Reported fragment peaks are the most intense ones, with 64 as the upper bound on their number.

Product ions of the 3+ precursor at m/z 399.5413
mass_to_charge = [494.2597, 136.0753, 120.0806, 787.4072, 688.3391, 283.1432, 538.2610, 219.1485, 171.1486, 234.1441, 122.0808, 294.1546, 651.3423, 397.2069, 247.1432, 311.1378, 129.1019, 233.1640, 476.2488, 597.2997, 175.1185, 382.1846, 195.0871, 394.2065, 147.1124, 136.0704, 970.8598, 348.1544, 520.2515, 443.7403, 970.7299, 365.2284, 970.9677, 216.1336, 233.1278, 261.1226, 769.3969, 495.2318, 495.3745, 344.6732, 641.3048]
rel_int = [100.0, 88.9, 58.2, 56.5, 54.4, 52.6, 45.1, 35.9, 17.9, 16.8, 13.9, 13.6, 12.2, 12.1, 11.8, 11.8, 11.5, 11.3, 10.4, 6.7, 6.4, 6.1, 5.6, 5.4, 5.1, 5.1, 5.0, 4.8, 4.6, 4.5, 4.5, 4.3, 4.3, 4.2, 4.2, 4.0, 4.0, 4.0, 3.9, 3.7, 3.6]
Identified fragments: y4 at 494.26; imm. Y at 136.08; imm. F at 120.08; y7 at 787.41; y6 at 688.34; a2 at 283.14; internal FV-CO at 219.15; y2 at 234.14; internal VGH at 294.15; y3 at 397.21; internal FV at 247.14; b2 at 311.14; y1-H2O at 129.10; y4-H2O at 476.25; internal GH at 195.09; y7(2+) at 394.21; y1 at 147.11; internal PYS at 348.15; y8(2+) at 443.74; y2-H2O at 216.13; internal PY-CO at 233.13; internal PY at 261.12; y7-H2O at 769.40; y6(2+) at 344.67
Proposed peptide: YFVVGHPYSK
Confidence: high
Not ruled out: none close
PTMs: none
Formula: C59H81N13O14
Calculated monoisotopic mass: 1195.6026 Da
Precursor mass error: -0.4 ppm
Bond coverage: 7 of 9
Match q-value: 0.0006
Residues the ladder does not order: Y1-F2, G5-H6

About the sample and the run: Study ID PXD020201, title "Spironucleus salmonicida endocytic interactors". Organism(s): Spironucleus salmonicida. Recorded for this sample: extract: native anti-HA co-immunoprecipitation eluate. The protein sample was treated with trypsin for digestion. MS instrument: Orbitrap Fusion Lumos.